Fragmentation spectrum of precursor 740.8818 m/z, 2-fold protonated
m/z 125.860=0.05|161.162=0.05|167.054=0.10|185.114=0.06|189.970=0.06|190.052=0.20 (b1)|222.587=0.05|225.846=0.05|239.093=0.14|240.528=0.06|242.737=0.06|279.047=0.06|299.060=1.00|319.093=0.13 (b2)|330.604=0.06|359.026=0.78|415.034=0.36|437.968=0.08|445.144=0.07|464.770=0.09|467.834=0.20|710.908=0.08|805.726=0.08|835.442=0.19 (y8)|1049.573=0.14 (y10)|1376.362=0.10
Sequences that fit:
* [+42.0106]-M[+15.9949]ELTLNSSSSLIK: 90%
Calculated mass: 1479.7491 Da
Share of listed intensity explained: 16%
Bonds covered: 4 of 12
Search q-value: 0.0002

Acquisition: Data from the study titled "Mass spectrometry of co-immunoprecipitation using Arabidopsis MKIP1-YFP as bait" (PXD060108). Taxonomy: Arabidopsis thaliana. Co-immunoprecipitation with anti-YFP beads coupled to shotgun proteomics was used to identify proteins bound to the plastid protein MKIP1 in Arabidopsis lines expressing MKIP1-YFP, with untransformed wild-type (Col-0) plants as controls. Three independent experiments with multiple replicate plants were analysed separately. Experimental condition: strain: Col-0; extract: anti-YFP co-immunoprecipitate. The enzyme used for digestion was trypsin. MS used: Q Exactive. Multiply charged fragments may be listed at their singly charged m/z, since the data were charge-deconvoluted.